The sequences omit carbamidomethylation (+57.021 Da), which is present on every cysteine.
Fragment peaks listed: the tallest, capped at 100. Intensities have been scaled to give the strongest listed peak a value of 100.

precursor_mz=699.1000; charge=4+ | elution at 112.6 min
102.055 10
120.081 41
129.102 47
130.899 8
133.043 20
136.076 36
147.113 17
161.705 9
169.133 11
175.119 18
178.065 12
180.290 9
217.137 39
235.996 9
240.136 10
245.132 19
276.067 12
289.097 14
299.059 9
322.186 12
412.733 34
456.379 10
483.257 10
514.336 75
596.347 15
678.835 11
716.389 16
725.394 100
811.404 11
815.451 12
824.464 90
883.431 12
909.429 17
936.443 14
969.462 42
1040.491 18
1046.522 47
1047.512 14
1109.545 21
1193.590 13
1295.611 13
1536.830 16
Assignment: LGRTPAEVVSTCDITFACVSDPKAAK, probability 0.90
Modified residues: only the fixed ones
Intensity explained: 56%
Backbone bonds with an ion: 9 of 25
Organism: Homo sapiens
Precursor neutral mass: 2792.371 Da
Order taken from the database: L1-A6, V9-T15, A17-C18, S20-D21, P22-A25
Peak identities: imm. E = 102.055; imm. F = 120.081; y1-H2O = 129.102; imm. C(cam) = 133.043; y1 = 147.113; b8++ = 412.733; y5 = 514.336; b6 = 596.347; y7 = 716.389; b7 = 725.394; y8 = 815.451; b8 = 824.464; y16-H2O++ = 883.431; y10 = 1046.522; y11 = 1193.590

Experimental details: Source organism: Homo sapiens. The sample: material: peripheral blood mononuclear cells; treatment: inflammatory stimulation plus dexamethasone; extract: nuclear proteins; method: Q Exactive LC-MS/MS. Digestion: trypsin. These are HCD spectra.